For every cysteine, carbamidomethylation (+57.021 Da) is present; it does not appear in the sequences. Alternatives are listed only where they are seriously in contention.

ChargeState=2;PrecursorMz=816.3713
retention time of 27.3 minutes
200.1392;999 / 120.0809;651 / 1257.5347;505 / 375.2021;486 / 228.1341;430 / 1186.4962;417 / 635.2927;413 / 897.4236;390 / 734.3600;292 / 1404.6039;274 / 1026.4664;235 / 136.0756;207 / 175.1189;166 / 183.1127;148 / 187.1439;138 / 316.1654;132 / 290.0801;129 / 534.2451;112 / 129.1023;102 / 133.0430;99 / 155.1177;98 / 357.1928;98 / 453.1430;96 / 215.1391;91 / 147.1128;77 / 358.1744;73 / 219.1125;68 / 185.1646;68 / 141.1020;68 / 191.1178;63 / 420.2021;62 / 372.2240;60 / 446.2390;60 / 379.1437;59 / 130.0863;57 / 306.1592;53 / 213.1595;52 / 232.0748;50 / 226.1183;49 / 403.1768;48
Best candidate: NLFACEYVTNNMR
Match confidence: 0.99
Lower-ranked matches: none found
PTMs: only the fixed ones; Intensity explained: 85%; Bond coverage: 11 of 12; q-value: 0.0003; Measured neutral mass: 1630.728 Da
Explained peaks: [(120.08, "imm F"), (133.04, "imm C(cam)"), (136.08, "imm Y"), (175.12, "y1"), (191.12, "int. FA-CO"), (200.14, "a2"), (219.11, "int. FA"), (228.13, "b2"), (232.07, "int. AC"), (290.08, "int. CE"), (306.16, "y2"), (357.19, "b3-H2O"), (358.17, "b3-NH3"), (375.20, "b3"), (379.14, "int. FAC"), (403.18, "y3-NH3"), (420.20, "y3"), (446.24, "b4"), (453.14, "int. CEY"), (534.25, "y4"), (635.29, "y5"), (734.36, "y6"), (897.42, "y7"), (1026.47, "y8"), (1186.50, "y9"), (1257.53, "y10"), (1404.60, "y11")]

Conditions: Protease used: trypsin. Instrument used: Q Exactive. Fragmentation used: HCD.